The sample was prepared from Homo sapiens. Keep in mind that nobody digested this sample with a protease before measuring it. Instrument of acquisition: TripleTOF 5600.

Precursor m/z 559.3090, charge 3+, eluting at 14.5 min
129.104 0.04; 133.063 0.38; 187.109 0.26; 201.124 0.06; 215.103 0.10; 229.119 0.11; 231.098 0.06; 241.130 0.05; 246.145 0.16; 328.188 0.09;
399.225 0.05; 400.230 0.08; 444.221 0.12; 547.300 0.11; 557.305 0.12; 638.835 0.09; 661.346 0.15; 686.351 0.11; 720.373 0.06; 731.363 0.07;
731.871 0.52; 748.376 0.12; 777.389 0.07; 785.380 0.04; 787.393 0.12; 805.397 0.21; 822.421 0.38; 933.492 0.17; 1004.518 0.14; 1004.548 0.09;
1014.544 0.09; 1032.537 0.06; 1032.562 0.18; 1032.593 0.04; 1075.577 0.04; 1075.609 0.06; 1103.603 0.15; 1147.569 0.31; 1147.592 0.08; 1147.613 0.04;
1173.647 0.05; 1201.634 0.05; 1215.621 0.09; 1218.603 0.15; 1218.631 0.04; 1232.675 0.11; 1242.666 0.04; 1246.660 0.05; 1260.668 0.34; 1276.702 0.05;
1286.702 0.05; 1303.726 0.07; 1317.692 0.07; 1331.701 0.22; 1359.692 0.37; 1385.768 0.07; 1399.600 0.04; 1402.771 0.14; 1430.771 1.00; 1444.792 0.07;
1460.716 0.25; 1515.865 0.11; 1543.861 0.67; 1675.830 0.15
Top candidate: TRAAFNSGKVDIVAIN (confident, 99%)
Modifications: none | Formula: C73H122N22O23 | Error: -0.1 ppm | Intensity explained: 51% | Backbone bonds with an ion: 11 of 15 | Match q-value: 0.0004 | Precursor neutral mass: 1674.905 Da | Residues whose order the peaks leave open: T1-A4, V13-A14
Matched peaks:
133.063 → y1
187.109 → int(VD-CO)
215.103 → int(VD)
229.119 → y2-NH3
241.130 → b2-NH3
246.145 → y2
328.188 → int(VDI)
399.225 → y4-NH3
400.230 → b4
547.300 → b5
661.346 → b6
748.376 → b7
787.393 → b8-H2O
805.397 → b8
933.492 → b9
1014.544 → b10-H2O
1032.562 → b10
1147.592 → b11
1232.675 → a12
1242.666 → b12-H2O
1260.668 → b12
1276.702 → y12
1430.771 → b14
1515.865 → a15
1543.861 → b15